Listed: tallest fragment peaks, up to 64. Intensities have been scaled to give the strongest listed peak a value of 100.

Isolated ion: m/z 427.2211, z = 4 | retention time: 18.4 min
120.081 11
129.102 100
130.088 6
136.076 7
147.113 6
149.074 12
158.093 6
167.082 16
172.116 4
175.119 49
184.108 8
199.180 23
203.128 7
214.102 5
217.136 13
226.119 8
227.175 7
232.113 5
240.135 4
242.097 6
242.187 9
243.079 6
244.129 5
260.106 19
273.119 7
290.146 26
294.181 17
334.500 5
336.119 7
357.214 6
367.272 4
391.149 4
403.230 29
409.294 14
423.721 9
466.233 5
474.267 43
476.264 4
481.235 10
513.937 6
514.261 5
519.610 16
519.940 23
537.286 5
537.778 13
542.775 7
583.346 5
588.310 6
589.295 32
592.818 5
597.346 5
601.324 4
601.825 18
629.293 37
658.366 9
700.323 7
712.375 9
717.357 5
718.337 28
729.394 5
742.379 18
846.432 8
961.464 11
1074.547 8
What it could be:
#1 MQMLKLDKEN(deam)AIDR | 50%
#2 MQMLKLDKEN(deam)ALDR | 50%
The I/L forms fit the peaks equally well.
Peak labels under the best match:
158.093	y(1)-NH3
175.119	y(1)
232.113	a(2)
242.097	b(2)-H2O
242.187	LK internal
243.079	b(2)-NH3
244.129	DK internal
260.106	b(2)
273.119	y(2)-NH3
290.146	y(2)
357.214	KLD internal
391.149	b(3)
403.230	y(3)
423.721	y(7)^2
474.267	y(4)
481.235	y(8)^2
537.778	y(9)^2
589.295	y(5)
592.818	y(10)-H2O^2
601.825	y(10)^2
658.366	y(11)^2
700.323	y(6)-H2O
718.337	y(6)
846.432	y(7)
961.464	y(8)
1074.547	y(9)

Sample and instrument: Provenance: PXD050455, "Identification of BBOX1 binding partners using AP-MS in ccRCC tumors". Sample origin: Homo sapiens. The protease here was trypsin. Instrument and fragmentation method: Q Exactive HF, HCD.